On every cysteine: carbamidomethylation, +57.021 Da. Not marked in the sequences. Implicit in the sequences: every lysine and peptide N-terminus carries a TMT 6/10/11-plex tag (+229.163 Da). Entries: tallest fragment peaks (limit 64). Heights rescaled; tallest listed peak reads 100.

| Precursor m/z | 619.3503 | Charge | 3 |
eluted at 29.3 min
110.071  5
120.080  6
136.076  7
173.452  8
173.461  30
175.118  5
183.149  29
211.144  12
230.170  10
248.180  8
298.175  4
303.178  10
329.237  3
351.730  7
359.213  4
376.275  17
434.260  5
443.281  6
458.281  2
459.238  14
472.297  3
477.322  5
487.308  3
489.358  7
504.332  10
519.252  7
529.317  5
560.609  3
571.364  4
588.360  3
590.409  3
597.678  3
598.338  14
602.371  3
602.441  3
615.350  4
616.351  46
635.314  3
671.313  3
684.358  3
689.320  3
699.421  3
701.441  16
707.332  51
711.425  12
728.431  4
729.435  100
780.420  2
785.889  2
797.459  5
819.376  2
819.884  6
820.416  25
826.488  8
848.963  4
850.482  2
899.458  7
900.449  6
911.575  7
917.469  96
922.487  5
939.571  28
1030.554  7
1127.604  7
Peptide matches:
* ELGSLPLPLSTSEQR [very high]
Mods: only the fixed ones; Elemental formula: C78[13C]4H139N20[15N]O27; Monoisotopic mass: 1855.0254 Da; Intensity explained: 73%; Neutral mass: 1855.029 Da; Stretches of unproven order: S10-T11, S12-E13
Fragment annotation: y1 175.118 | y2 303.178 | y4 519.252 | y6 707.332 | y7 820.416 | y8 917.469 | y8(2+) 459.238 | y9 1030.554 | y10 1127.604 | b1 359.213 | b2 472.297 | b3 529.317 | b4 616.351 | b5 729.435 | b6 826.488 | b7 939.571 | y6-H2O 689.320 | y8-H2O 899.458 | y8-NH3 900.449 | y13-NH3(2+) 684.358 | b4-H2O 598.338 | b5-H2O 711.425 | a5 701.441 | a7 911.575 | internal LP-CO 183.149 | internal LP 211.144 | internal SLP 298.175 | intact tag 230.170

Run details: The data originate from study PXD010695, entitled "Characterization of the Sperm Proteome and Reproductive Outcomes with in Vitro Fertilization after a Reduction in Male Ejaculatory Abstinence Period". The biological material was derived from Homo sapiens. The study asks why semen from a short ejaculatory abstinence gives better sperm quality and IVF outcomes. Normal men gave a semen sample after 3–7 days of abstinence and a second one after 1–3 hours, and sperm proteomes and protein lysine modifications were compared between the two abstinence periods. Sample conditions: material: sperm from semen; clinical group: normal. Proteolysis: trypsin. These are HCD spectra acquired on Orbitrap Fusion.